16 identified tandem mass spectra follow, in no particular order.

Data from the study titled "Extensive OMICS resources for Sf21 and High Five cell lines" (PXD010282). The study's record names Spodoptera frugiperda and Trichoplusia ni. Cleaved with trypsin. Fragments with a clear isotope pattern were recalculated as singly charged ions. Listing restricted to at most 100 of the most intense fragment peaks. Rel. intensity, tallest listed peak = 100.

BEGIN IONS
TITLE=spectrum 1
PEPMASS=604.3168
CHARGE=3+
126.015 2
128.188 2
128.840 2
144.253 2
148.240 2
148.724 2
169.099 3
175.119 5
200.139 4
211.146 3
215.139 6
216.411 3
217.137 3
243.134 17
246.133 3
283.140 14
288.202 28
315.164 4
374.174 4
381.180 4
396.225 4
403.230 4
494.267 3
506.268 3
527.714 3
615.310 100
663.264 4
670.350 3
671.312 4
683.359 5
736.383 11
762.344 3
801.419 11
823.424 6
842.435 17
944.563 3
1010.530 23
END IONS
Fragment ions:
175.119 → y1 +R
288.202 → y2 +L
403.230 → y3 +D
615.310 → y5 +PD
842.435 → y7 +NI
1010.530 → y9 +PA
243.134 → b2 +IE
374.174 → b3 +M
801.419 → b7
671.312 → b6-NH3
215.139 → a2
169.099 → int. PA
211.146 → int. LP
283.140 → int. PAN
315.164 → int. LSN
396.225 → int. NLPA
Ranking:
- IEMLSNLPANIPDDLR [confident]
PTMs: none
Elemental formula: C78H131N21O26S
Mass error: -0.5 ppm
Order not shown by the fragments: I1-E2, L4-L7, P8-A9, N10-I11, P12-D13

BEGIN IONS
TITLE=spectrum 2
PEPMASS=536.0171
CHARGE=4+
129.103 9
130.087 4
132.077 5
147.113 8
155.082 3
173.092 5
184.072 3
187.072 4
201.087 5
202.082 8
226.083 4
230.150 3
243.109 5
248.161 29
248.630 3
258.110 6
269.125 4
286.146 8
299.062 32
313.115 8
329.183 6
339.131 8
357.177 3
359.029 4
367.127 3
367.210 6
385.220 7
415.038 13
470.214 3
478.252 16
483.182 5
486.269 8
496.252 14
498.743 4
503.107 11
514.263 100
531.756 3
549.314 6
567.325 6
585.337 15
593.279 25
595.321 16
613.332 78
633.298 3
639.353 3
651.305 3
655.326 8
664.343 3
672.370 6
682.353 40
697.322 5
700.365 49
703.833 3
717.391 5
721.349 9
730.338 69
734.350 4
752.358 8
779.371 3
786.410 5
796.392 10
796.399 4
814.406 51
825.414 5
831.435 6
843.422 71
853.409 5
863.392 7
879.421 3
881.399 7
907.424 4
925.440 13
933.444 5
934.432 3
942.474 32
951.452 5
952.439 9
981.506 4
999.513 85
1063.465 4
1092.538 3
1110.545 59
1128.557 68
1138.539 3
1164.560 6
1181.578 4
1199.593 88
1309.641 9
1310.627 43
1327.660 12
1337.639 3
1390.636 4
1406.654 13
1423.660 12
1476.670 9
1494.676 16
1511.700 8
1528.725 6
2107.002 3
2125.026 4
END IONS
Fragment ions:
147.113 → y1 +K
248.161 → y2 +T
478.252 → y4 +TE
593.279 → y5 +D
730.338 → y6 +H
843.422 → y7 +L
999.513 → y9 +GV
1128.557 → y10 +E
1199.593 → y11 +A
1327.660 → y12 +Q
721.349 → y13++ +N
1528.725 → y14 +S
385.220 → b3 +ERV
514.263 → b4 +E
613.332 → b5 +V
700.365 → b6 +S
814.406 → b7 +N
942.474 → b8 +Q
129.103 → y1-H2O
130.087 → y1-NH3
230.150 → y2-H2O
825.414 → y7-H2O
981.506 → y9-H2O
1110.545 → y10-H2O
1309.641 → y12-H2O
1310.627 → y12-NH3
655.326 → y12-H2O++
1511.700 → y14-NH3
269.125 → b2-NH3
367.210 → b3-H2O
496.252 → b4-H2O
248.630 → b4-H2O++
595.321 → b5-H2O
682.353 → b6-H2O
796.392 → b7-H2O
925.440 → b8-NH3
498.743 → b9-NH3++
486.269 → a4
585.337 → a5
672.370 → a6
786.410 → a7
531.756 → precursor-NH3++++
173.092 → int. AE-CO
184.072 → int. SN-H2O
187.072 → int. EG
201.087 → int. AE
202.082 → int. SN
243.109 → int. NQ
258.110 → int. AEG
357.177 → int. AEGV
483.182 → int. HDTE
Ranking:
- ERVEVSNQAEGVLHDTETK [confident]
PTMs: none
Elemental formula: C88H145N27O35
Mass error: -0.2 ppm
Order not shown by the fragments: E1-V3, G11-V12, T16-E17

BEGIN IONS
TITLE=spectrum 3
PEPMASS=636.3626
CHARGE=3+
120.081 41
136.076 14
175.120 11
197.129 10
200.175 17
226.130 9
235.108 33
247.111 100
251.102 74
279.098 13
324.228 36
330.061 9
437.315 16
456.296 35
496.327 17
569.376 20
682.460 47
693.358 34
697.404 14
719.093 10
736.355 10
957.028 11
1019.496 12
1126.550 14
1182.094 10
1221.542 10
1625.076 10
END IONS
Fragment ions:
175.120 → y1 +R
456.296 → y4 +PLA
569.376 → y5 +I
682.460 → y6 +L
697.404 → b7
1126.550 → b11
324.228 → int. LIP
437.315 → int. LIPL
Ranking:
- RGILAGEGQDEVLIPLAR [probable]
PTMs: none
Elemental formula: C83H143N25O26
Mass error: +1.2 ppm
Order not shown by the fragments: R1-E7, G8-E11, P15-A17

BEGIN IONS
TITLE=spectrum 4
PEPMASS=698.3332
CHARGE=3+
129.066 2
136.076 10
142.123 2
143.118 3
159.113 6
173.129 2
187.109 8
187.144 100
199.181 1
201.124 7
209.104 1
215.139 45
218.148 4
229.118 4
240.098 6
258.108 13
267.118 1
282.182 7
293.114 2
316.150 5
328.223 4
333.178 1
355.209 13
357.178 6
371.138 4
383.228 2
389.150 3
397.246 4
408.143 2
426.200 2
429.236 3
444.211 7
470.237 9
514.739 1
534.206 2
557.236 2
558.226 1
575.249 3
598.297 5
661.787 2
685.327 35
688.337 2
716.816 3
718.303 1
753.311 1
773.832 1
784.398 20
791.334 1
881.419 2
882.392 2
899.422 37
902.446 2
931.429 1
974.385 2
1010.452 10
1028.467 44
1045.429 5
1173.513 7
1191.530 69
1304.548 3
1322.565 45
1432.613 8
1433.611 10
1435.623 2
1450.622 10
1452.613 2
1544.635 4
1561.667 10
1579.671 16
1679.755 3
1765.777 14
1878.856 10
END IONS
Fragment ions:
218.148 → y2 +AK
355.209 → y3 +H
470.237 → y4 +D
598.297 → y5 +Q
685.327 → y6 +S
784.398 → y7 +V
899.422 → y8 +D
1028.467 → y9 +E
514.739 → y9++
1191.530 → y10 +Y
1322.565 → y11 +M
661.787 → y11++
1450.622 → y12 +Q
1579.671 → y13 +E
1765.777 → y15 +SV
1878.856 → y16 +L
215.139 → b2 +TL
328.223 → b3 +L
201.124 → y2-NH3
881.419 → y8-H2O
882.392 → y8-NH3
1010.452 → y9-H2O
1173.513 → y10-H2O
1304.548 → y11-H2O
1432.613 → y12-H2O
1433.611 → y12-NH3
716.816 → y12-H2O++
1561.667 → y13-H2O
931.429 → y16-NH3++
397.246 → b4-H2O
187.144 → a2
159.113 → int. SV-CO
187.109 → int. SV
209.104 → int. HA
229.118 → int. VE
240.098 → int. EQ-H2O
258.108 → int. EQ
293.114 → int. YE
316.150 → int. SVE
357.178 → int. VEQ
371.138 → int. EQM-H2O
389.150 → int. EQM
408.143 → int. YED
429.236 → int. LSVE
444.211 → int. SVEQ
136.076 → Y immonium
Ranking:
- TLLSVEQMYEDVSQDHAK [confident]
PTMs: none
Elemental formula: C89H141N23O33S
Mass error: -0.2 ppm
Order not shown by the fragments: T1-L2, S4-V5, A17-K18

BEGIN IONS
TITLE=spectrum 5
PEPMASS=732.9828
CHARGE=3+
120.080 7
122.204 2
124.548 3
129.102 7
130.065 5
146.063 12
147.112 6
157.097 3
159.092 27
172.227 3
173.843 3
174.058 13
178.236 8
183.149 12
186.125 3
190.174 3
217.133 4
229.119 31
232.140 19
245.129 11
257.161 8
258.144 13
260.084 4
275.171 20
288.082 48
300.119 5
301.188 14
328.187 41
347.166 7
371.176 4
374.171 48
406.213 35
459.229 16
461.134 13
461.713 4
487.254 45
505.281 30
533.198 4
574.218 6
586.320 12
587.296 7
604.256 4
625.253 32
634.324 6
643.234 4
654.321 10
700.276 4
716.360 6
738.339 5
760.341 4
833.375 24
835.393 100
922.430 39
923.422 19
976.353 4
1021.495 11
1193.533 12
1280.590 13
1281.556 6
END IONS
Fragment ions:
232.140 → y2 +GR
347.166 → y3 +D
625.253 → y5 +YD
738.339 → y6 +I
835.393 → y7 +P
922.430 → y8 +S
461.713 → y8++
1021.495 → y9 +V
1193.533 → y11 +GD
1280.590 → y12 +S
174.058 → b1 +(+42.01)-M
461.134 → b4 +DGD
574.218 → b5 +L
760.341 → y15-NH3++
643.234 → b6-H2O
146.063 → a1
288.082 → int. DGD
604.256 → int. PIYDD
Ranking:
- (+42.01)-MDGDLSQGASGDVSPIYDDGR [confident]
PTMs: acetylation on the N-terminus
Elemental formula: C89H137N25O38S
Mass error: -0.5 ppm
Order not shown by the fragments: D2-D4, S6-A9, G11-D12, Y17-D18, G20-R21

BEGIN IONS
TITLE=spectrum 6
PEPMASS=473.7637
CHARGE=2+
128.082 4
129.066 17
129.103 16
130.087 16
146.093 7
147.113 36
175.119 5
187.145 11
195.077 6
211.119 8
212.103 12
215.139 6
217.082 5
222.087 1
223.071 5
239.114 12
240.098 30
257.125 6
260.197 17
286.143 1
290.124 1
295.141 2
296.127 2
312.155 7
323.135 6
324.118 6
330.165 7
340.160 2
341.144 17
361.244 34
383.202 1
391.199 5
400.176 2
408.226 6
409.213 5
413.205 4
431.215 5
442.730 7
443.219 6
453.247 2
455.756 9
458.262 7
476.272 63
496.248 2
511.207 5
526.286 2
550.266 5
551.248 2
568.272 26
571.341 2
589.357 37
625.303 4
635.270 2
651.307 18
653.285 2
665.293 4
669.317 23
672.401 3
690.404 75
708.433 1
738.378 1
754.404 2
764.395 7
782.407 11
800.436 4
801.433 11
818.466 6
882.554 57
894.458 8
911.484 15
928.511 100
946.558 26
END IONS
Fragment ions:
147.113 → y1 +K
260.197 → y2 +L
361.244 → y3 +T
476.272 → y4 +D
589.357 → y5 +L
690.404 → y6 +T
818.466 → y7 +Q
257.125 → b2 +QQ
129.103 → y1-H2O
130.087 → y1-NH3
458.262 → y4-H2O
571.341 → y5-H2O
801.433 → y7-NH3
239.114 → b2-H2O
240.098 → b2-NH3
340.160 → b3-H2O
341.144 → b3-NH3
453.247 → b4-H2O
568.272 → b5-H2O
669.317 → b6-H2O
782.407 → b7-H2O
187.145 → int. TL-CO
215.139 → int. TL
217.082 → int. DT
312.155 → int. TLD-H2O
330.165 → int. TLD
431.215 → int. TLDT
Ranking:
- QQTLDTLK [confident]
PTMs: none
Elemental formula: C40H71N11O15
Mass error: -0.3 ppm
Order not shown by the fragments: none

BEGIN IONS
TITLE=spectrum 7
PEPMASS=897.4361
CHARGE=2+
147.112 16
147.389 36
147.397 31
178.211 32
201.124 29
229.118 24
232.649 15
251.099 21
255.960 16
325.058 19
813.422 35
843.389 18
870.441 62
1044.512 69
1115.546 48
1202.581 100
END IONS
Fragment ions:
147.112 → y1 +K
813.422 → y8
870.441 → y9 +G
1044.512 → y11 +SS
1115.546 → y12 +A
1202.581 → y13 +S
229.118 → b2 +LD
201.124 → a2
Ranking:
- LDISYSASSGPGGQNVNK [probable]
PTMs: none
Elemental formula: C75H120N22O29
Mass error: -0.8 ppm
Order not shown by the fragments: L1-D2, I3-Y5, P11-N17

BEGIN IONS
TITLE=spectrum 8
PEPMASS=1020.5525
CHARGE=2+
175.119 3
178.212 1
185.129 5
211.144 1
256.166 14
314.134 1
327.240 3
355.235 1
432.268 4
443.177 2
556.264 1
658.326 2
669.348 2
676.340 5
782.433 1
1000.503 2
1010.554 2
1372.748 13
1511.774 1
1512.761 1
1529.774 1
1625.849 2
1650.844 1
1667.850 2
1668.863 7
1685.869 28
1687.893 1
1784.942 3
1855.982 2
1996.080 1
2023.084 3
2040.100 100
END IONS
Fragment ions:
175.119 → y1 +R
432.268 → y3 +TR
676.340 → y5 +ED
1372.748 → y11
1685.869 → y14 +PTD
1784.942 → y15 +V
1855.982 → y16 +A
185.129 → b2 +LA
256.166 → b3 +A
355.235 → b4 +V
658.326 → y5-H2O
1000.503 → y8-NH3
1667.850 → y14-H2O
327.240 → a4
2040.100 → precursor
314.134 → int. PTD
443.177 → int. PTDE
556.264 → int. PTDEL
669.348 → int. PTDELL
Ranking:
- LAAVPTDELLLLDEDTRR [probable]
PTMs: none
Elemental formula: C88H150N24O31
Mass error: +0.3 ppm
Order not shown by the fragments: L1-A2, P5-D7, E8-D13, E14-D15, T16-R17

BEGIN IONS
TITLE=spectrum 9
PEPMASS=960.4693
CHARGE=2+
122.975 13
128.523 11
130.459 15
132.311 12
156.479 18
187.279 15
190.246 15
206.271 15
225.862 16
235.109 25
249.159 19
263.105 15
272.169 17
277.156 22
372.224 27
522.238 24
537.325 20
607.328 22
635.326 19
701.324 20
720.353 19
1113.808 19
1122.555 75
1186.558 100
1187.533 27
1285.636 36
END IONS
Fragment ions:
372.224 → y4
1186.558 → y11
1285.636 → y12 +V
277.156 → b2 +LY
522.238 → b4 +MN
635.326 → b5 +I
1122.555 → y11-CH4SO
249.159 → a2
607.328 → a5
Ranking:
- LYMNIVPNDVNM(+15.99)QPAGK [probable]
PTMs: oxidation on M12
Elemental formula: C83H134N22O26S2
Mass error: -2.1 ppm
Order not shown by the fragments: L1-Y2, M3-N4, P7-Q13, P14-K17

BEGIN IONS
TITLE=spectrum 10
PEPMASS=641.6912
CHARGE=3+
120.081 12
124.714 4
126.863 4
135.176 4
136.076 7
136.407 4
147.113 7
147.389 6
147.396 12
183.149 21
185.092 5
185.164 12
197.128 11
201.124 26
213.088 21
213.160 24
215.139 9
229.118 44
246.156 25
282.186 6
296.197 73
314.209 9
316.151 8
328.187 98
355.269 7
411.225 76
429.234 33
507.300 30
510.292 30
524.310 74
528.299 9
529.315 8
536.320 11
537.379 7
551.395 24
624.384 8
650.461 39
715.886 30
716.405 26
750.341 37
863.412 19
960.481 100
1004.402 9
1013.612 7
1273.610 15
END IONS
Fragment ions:
147.113 → y1 +K
750.341 → y6
960.481 → y8 +PL
1273.610 → y11 +PDT
355.269 → b3 +KLI
551.395 → b5 +PV
650.461 → b6 +V
296.197 → int. PVV
411.225 → int. VVPD
Ranking:
- KLIPVVPDTPLSNESWK [probable]
PTMs: none
Elemental formula: C89H143N21O26
Mass error: +0.2 ppm
Order not shown by the fragments: K1-I3, P4-V5, P7-T9, P10-L11, S12-W16

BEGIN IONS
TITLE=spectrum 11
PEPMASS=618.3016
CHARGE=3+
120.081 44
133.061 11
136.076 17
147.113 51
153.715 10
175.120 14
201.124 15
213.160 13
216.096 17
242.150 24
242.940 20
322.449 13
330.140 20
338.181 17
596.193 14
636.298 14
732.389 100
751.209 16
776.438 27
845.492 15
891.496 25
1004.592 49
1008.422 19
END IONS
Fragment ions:
147.113 → y1 +K
732.389 → y6
216.096 → b2 +SQ
330.140 → b3 +N
1008.422 → b9
201.124 → int. LS
242.150 → int. QL
120.081 → F immonium
Ranking:
- SQNLSTDFDLSEQLQK [probable]
PTMs: none
Elemental formula: C78H125N21O31
Mass error: -1.1 ppm
Order not shown by the fragments: S1-Q2, L4-D9, S11-Q15

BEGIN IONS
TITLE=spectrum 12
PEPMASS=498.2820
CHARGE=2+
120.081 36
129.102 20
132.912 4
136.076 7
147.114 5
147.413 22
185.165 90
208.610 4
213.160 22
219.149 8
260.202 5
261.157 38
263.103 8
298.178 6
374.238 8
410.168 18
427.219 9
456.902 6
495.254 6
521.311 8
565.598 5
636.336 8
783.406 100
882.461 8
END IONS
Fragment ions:
147.114 → y1 +K
261.157 → y2 +N
374.238 → y3 +I
521.311 → y4 +F
636.336 → y5 +D
783.406 → y6 +F
882.461 → y7 +V
213.160 → b2 +LV
129.102 → y1-H2O
185.165 → a2
263.103 → int. FD
120.081 → F immonium
Ranking:
- LVFDFINK [confident]
PTMs: none
Elemental formula: C49H74N10O12
Mass error: +0.7 ppm
Order not shown by the fragments: none

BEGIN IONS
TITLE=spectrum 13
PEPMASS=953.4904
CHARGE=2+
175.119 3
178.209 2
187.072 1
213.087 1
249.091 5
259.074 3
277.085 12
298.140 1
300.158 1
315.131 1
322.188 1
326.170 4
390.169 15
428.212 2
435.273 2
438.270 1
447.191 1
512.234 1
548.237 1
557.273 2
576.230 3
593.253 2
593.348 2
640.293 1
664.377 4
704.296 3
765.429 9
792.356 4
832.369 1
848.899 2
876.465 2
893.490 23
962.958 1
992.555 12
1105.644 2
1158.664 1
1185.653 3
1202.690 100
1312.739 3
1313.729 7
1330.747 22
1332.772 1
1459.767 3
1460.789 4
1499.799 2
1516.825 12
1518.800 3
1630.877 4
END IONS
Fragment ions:
175.119 → y1 +R
322.188 → y2 +F
435.273 → y3 +I
593.348 → y5 +SA
664.377 → y6 +A
765.429 → y7 +T
893.490 → y8 +Q
992.555 → y9 +V
1105.644 → y10 +L
1202.690 → y11 +P
1330.747 → y12 +Q
1516.825 → y14 +GE
277.085 → b2 +M(+15.99)E
390.169 → b3 +L
447.191 → b4 +G
576.230 → b5 +E
704.296 → b6 +Q
876.465 → y8-NH3
1185.653 → y11-NH3
1312.739 → y12-H2O
1313.729 → y12-NH3
1499.799 → y14-NH3
213.087 → b2-CH4SO
259.074 → b2-H2O
326.170 → b3-CH4SO
512.234 → b5-CH4SO
640.293 → b6-CH4SO
249.091 → a2
548.237 → a5
187.072 → int. GE
300.158 → int. ELG
315.131 → int. GEQ
428.212 → int. LGEQ
438.270 → int. QPLV
Ranking:
- M(+15.99)ELGEQPLVQTASAIFR [confident]
PTMs: oxidation on M1
Elemental formula: C83H136N22O27S
Mass error: -0.2 ppm
Order not shown by the fragments: M1-E2, S13-A14

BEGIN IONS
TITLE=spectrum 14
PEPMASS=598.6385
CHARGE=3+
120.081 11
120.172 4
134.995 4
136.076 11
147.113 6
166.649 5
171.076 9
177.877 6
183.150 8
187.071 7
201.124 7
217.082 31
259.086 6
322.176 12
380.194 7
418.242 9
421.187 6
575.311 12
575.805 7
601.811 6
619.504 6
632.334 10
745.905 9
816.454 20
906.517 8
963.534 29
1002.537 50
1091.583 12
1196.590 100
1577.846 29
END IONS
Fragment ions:
418.242 → y3 +KDR
632.334 → y5 +VD
816.454 → y7 +AI
963.534 → y8 +F
1091.583 → y9 +Q
745.905 → y13++
1577.846 → y14 +S
217.082 → b2 +TD
601.811 → y10-NH3++
120.081 → F immonium
Ranking:
- TDSSLAQQFAIVDKDR [probable]
PTMs: none
Elemental formula: C76H124N22O28
Mass error: -1.0 ppm
Order not shown by the fragments: T1-D2, S4-Q7, A10-I11, V12-D13, K14-R16

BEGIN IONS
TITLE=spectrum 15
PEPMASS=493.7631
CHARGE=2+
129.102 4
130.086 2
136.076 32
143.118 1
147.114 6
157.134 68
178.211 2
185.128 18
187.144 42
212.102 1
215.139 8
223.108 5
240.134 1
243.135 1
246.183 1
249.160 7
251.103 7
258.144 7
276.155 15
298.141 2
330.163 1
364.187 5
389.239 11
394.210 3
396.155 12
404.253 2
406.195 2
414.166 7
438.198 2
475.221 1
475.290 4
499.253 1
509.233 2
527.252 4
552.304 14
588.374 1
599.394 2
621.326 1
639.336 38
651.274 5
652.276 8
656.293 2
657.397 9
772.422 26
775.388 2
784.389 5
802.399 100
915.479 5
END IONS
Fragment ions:
147.114 → y1 +K
276.155 → y2 +E
389.239 → y3 +L
552.304 → y4 +Y
639.336 → y5 +S
802.399 → y6 +Y
915.479 → y7 +L
185.128 → b2 +AL
129.102 → y1-H2O
130.086 → y1-NH3
258.144 → y2-H2O
621.326 → y5-H2O
784.389 → y6-H2O
157.134 → a2
215.139 → int. LE-CO
223.108 → int. YS-CO
243.135 → int. LE
251.103 → int. YS
364.187 → int. LYS
396.155 → int. YSY-H2O
406.195 → int. YLE
414.166 → int. YSY
527.252 → int. LYSY
136.076 → Y immonium
Ranking:
- ALYSYLEK [confident]
PTMs: none
Elemental formula: C47H71N9O14
Mass error: -0.4 ppm
Order not shown by the fragments: none

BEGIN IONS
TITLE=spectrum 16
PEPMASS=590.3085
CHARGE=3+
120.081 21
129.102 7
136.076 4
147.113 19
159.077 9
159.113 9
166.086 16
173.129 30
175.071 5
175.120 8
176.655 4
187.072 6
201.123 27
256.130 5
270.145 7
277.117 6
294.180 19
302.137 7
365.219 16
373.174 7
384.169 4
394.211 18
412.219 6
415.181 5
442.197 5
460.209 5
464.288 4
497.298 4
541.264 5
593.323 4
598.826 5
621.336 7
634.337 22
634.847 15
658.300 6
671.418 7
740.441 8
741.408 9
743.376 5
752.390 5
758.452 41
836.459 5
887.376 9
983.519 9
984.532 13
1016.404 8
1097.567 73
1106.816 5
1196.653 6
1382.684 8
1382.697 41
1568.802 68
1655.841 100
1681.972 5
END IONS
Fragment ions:
147.113 → y1 +K
294.180 → y2 +F
365.219 → y3 +A
464.288 → y4 +V
593.323 → y5 +E
836.459 → y7 +KD
983.519 → y8 +F
1097.567 → y9 +N
1196.653 → y10 +V
598.826 → y10++
634.337 → y11++ +A
1382.697 → y12 +D
1568.802 → y14 +SV
1655.841 → y15 +S
201.123 → b2 +IS
129.102 → y1-H2O
270.145 → b3-H2O
173.129 → a2
159.077 → int. DA-CO
175.071 → int. SS
187.072 → int. DA
302.137 → int. SVD
373.174 → int. KDE
415.181 → int. DEVA
120.081 → F immonium
Ranking:
- ISSVDAVNFKDEVAFK [confident]
PTMs: none
Elemental formula: C80H125N19O26
Mass error: -0.4 ppm
Order not shown by the fragments: S3-V4, K10-D11